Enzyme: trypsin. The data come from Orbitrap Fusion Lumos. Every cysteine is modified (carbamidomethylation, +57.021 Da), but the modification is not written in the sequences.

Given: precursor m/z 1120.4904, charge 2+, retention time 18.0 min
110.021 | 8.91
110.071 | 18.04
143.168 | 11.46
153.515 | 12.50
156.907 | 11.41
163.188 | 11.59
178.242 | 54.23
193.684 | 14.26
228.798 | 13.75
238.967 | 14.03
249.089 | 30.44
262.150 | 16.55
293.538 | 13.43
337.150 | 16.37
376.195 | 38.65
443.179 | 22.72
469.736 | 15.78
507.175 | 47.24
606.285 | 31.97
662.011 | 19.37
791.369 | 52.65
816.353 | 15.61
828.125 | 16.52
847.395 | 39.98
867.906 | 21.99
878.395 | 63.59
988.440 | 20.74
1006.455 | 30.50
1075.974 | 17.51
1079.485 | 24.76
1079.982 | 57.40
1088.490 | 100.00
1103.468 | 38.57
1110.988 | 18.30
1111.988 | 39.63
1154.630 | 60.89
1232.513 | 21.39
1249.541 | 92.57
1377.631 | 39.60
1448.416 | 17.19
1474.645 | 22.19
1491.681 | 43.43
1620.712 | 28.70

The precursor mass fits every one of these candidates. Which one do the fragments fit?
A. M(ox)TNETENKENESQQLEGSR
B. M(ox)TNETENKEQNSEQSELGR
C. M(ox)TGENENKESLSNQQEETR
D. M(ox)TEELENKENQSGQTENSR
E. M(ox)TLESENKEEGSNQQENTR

D, i.e. M(ox)TEELENKENQSGQTENSR.

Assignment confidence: confident
Identified fragments:
ion	m/z
b2	249.09
y2	262.15
y3	376.20
b4-64	443.18
b4	507.18
y5	606.29
y7	791.37
y8	878.40
y9-18	988.44
y9	1006.46
precursor-64^2+	1088.49
b9-17	1103.47
precursor-17^2+	1111.99
y11-17	1232.51
y11	1249.54
y12	1377.63
y13-17	1474.65
y13	1491.68
y14	1620.71